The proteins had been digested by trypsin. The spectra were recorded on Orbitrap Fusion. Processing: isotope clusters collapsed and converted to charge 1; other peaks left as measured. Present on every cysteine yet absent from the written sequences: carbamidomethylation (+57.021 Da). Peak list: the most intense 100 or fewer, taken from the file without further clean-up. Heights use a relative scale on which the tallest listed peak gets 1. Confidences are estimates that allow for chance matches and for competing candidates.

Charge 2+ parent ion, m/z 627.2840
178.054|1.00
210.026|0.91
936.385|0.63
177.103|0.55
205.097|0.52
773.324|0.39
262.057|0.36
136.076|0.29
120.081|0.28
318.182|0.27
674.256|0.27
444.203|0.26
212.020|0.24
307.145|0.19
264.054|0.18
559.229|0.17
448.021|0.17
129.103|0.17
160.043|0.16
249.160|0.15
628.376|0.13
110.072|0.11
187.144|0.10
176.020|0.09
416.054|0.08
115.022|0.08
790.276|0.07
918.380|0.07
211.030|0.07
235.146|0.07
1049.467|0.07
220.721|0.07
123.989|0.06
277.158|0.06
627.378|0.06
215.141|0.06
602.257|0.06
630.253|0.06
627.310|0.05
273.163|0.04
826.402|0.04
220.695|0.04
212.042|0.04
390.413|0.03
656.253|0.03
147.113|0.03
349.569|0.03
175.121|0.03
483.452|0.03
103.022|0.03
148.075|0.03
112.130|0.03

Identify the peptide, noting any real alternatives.
GFIYVDDHCK, firm

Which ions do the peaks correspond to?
[(147.113, "y1 +K"), (307.145, "y2 +C"), (444.203, "y3 +H"), (559.229, "y4 +D"), (674.256, "y5 +D"), (773.324, "y6 +V"), (936.385, "y7 +Y"), (1049.467, "y8 +I"), (205.097, "b2 +GF"), (318.182, "b3 +I"), (129.103, "y1-H2O"), (918.380, "y7-H2O"), (177.103, "a2"), (110.072, "immonium H"), (120.081, "immonium F"), (136.076, "immonium Y")]

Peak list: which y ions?
y1, y2, y3, y4, y5, y6, y7 and y8.